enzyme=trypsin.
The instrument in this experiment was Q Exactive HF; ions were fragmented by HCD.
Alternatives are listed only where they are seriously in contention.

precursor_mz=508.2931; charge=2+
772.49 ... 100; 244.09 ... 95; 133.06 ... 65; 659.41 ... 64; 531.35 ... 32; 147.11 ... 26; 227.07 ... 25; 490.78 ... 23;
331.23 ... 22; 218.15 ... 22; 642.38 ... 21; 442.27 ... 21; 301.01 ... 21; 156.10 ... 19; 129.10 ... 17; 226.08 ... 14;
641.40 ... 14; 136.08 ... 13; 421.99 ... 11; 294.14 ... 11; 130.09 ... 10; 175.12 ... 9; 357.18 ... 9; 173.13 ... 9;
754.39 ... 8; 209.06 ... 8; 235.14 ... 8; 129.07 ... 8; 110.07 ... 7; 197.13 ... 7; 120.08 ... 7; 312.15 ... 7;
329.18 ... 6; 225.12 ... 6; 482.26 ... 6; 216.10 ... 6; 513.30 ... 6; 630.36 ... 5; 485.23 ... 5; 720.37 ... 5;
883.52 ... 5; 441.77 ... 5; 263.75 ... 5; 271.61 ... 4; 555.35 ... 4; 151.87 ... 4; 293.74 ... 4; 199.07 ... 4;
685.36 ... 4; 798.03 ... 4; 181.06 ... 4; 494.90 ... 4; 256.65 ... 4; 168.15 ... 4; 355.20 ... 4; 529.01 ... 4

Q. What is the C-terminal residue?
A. Lysine [K].

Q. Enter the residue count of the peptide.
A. A total of 8 residues.

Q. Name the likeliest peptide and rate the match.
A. DQIQK(+72.02)LAK
ID confidence: 0.90

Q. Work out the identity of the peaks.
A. y1-H2O = 129.10, y1-NH3 = 130.09, y1 = 147.11, a2 = 216.10, y2 = 218.15, b2-H2O = 226.08, b2-NH3 = 227.07, b2 = 244.09, a3 = 329.18, y3 = 331.23, b3 = 357.18, y7-NH3 2+ = 442.27, b4 = 485.23, QK(+72.02)LA internal = 513.30, y4 = 531.35, IQK(+72.02)L internal = 555.35, y5-NH3 = 642.38, y5 = 659.41, b5 = 685.36, y6 = 772.49, y7-NH3 = 883.52

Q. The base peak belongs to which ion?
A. m/z: 772.49 | Ion: y6 | Description: the last 6 residues (IQKLAK), charge 1+

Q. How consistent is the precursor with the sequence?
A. Against the calculated m/z of 508.2928, the error is +0.7 ppm.